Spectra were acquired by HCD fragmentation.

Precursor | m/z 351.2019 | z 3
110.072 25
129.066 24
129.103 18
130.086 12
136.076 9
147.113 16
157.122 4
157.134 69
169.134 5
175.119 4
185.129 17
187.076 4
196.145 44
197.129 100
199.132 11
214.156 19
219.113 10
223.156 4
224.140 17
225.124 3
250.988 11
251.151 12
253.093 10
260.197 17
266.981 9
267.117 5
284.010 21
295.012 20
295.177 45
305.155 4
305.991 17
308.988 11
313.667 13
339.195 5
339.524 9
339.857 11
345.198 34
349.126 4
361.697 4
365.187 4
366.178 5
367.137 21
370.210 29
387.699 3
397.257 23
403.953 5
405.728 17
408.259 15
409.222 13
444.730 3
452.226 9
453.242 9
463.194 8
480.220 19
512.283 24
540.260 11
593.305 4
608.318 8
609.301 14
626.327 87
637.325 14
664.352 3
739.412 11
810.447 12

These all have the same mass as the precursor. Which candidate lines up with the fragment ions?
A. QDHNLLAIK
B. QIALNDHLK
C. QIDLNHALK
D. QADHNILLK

B: QIALNDHLK.

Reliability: 99%
Peak labels: 626.327 y5, 157.134 internal IA-CO, 295.177 b3-H2O, 345.198 precursor-H2O+++, 370.210 y6++, 110.072 imm. H, 512.283 y4, 397.257 y3, 367.137 internal NDH, 480.220 internal LNDH, 214.156 a2, 129.103 y1-H2O, 185.129 internal IA, 224.140 b2-H2O, 260.197 y2, 405.728 y7++, 147.113 y1, 408.259 b4-H2O, 637.325 b6-H2O, 609.301 y5-NH3, 313.667 y5++, 810.447 y7, 251.151 internal HL, 130.086 y1-NH3, 199.132 y3++, 739.412 y6, 253.093 internal DH, 453.242 b8++, 608.318 y5-H2O, 366.178 internal DHL, 305.155 y5-NH3++, 361.697 y6-NH3++, 223.156 internal HL-CO, 444.730 b8-NH3++, 225.124 b2-NH3, 387.699 b7-H2O++